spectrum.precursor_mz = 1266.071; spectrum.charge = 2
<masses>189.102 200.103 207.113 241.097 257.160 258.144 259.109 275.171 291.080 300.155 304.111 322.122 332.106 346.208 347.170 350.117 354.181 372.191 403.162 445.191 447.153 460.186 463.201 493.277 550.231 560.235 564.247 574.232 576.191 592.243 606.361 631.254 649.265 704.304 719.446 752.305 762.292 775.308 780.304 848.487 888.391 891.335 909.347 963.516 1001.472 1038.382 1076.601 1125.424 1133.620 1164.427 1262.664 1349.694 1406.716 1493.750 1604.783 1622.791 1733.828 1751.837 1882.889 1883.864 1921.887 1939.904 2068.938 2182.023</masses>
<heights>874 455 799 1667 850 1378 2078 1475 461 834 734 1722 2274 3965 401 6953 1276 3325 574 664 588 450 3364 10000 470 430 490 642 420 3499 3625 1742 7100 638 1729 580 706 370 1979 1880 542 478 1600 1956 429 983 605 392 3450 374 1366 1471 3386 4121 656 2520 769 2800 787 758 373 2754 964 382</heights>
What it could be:
1. [+42.0106]-FC[+57.0215]LEGMEESGSEGLDELIFAQK (confidence 0.80)
Measured neutral mass: 2530.127 Da
Ion assignments: 275.171 y2, 346.208 y3, 493.277 y4, 606.361 y5, 719.446 y6, 848.487 y7, 963.516 y8, 1076.601 y9, 1133.620 y10, 1262.664 y11, 1349.694 y12, 1406.716 y13, 1493.750 y14, 1622.791 y15, 1751.837 y16, 1882.889 y17, 1939.904 y18, 2068.938 y19, 2182.023 y20, 350.117 b2, 463.201 b3, 592.243 b4, 649.265 b5, 780.304 b6, 909.347 b7, 1038.382 b8, 1125.424 b9, 257.160 y2-H2O, 258.144 y2-NH3, 1604.783 y15-H2O, 1733.828 y16-H2O, 1921.887 y18-H2O, 332.106 b2-H2O, 445.191 b3-H2O, 574.232 b4-H2O, 631.254 b5-H2O, 762.292 b6-H2O, 891.335 b7-H2O, 1164.427 b10-H2O, 322.122 a2, 564.247 a4, 752.305 a6, 200.103 int(AQ), 300.155 int(LEG), 347.170 int(FAQ), 403.162 int(C[+57.0215]LE), 447.153 int(EGME), 460.186 int(C[+57.0215]LEG)

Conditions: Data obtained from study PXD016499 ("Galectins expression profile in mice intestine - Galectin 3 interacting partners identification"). The specimen is from Mus musculus. Conditions of this sample: strain: C57BL/6; material: jejunum enterocytes. enzyme=trypsin. Fragmentation was done with HCD.